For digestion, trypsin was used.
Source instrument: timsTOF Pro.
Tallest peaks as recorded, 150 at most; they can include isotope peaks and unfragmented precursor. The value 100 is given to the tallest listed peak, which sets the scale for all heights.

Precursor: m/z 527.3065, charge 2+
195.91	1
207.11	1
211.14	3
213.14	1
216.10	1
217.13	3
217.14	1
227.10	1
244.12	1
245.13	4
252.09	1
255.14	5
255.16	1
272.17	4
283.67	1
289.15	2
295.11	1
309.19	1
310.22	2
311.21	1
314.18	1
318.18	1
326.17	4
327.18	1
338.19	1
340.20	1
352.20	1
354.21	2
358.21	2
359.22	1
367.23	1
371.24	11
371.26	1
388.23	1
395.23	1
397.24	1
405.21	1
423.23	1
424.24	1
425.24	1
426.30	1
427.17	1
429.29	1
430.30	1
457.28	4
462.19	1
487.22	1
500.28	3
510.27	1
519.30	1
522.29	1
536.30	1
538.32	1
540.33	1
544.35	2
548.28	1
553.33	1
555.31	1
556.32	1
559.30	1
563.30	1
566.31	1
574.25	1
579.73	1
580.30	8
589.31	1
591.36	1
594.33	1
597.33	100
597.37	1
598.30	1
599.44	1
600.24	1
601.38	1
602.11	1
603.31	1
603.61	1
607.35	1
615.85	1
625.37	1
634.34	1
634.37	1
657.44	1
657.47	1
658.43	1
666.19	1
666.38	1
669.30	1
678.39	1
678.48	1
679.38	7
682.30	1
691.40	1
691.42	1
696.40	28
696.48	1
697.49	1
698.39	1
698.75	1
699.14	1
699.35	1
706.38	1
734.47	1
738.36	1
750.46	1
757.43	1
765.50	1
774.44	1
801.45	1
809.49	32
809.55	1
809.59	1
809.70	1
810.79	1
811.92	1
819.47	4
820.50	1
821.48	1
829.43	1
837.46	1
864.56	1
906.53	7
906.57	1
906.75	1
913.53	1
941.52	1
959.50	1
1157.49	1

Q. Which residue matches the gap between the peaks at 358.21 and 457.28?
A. The interval measures 99.07 and matches valine (V), residue mass 99.07.

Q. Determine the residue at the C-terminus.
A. Arginine (R).

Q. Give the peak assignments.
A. 272.17 -> y2 | 371.24 -> y3 | 500.28 -> y4 | 597.33 -> y5 | 696.40 -> y6 | 809.49 -> y7 | 906.53 -> y8 | 245.13 -> b2 | 358.21 -> b3 | 457.28 -> b4 | 255.14 -> y2-17 | 354.21 -> y3-17 | 580.30 -> y5-17 | 678.39 -> y6-18 | 679.38 -> y6-17 | 340.20 -> b3-18 | 217.13 -> a2 | 227.10 -> internal PE | 326.17 -> internal VPE | 536.30 -> internal PIVPE | 359.22 -> b3 isotope

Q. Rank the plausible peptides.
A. FPIVPEVPR
Reliability: 0.99
Runners-up: nothing close

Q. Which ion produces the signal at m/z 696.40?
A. Ion y6 is the peak at m/z 696.40: the last 6 residues (VPEVPR), charge 1+.

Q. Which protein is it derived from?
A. Zona pellucida sperm-binding protein 3 (A0A8C1Z5I3, Cyprinus carpio), residues 110 to 118; it is shared, with other genes numbering 10.